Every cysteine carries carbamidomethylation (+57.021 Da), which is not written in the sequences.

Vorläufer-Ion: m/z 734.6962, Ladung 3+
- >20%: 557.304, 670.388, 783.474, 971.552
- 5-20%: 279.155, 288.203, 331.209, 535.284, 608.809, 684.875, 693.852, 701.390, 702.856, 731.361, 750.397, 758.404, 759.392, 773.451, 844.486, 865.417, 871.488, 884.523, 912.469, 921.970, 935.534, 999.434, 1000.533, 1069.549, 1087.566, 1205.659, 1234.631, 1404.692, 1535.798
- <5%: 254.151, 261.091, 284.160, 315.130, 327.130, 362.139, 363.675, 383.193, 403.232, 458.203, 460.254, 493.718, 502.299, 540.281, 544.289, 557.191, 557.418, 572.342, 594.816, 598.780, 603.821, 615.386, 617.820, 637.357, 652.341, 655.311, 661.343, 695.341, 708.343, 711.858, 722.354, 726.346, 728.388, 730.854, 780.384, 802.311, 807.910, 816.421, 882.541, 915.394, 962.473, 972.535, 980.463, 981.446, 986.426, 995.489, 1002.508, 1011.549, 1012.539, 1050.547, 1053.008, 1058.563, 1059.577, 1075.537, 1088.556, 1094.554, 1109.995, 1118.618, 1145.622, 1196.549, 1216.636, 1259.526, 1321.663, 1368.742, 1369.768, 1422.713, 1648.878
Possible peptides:
1. MEPGGDSAGLAASDVAGTLVDLR (0.90)
Mods: none
Chemical formula: C91H152N26O35S
Precursor error: +1.5 ppm
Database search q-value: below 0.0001
Taxon: Myxococcus xanthus
Stretches of unproven order: M1-E2, P3-G9, G17-T18, L22-R23
Ions assigned:
ion	m/z
b_2	261.091
y_2	288.203
y_3	403.232
y_4	502.299
y_5	615.386
y_7	773.451
b_9	802.311
y_8	844.486
b_10	915.394
y_21-H2O++	962.473
b_11	986.426
y_10	1058.563
y_11	1145.622
y_12	1216.636
b_14	1259.526

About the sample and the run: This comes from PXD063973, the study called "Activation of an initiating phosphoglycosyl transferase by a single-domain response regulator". This one is from Myxococcus xanthus DK 1622. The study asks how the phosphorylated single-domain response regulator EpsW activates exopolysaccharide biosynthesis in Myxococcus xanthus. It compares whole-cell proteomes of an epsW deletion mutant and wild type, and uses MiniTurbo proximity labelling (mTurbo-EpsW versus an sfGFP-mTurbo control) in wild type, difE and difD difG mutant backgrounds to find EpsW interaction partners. Sample details: strain: DK1622 background; material: cells. The enzyme used for digestion was trypsin. MS instrument: Orbitrap Exploris 480 | fragmentation: HCD.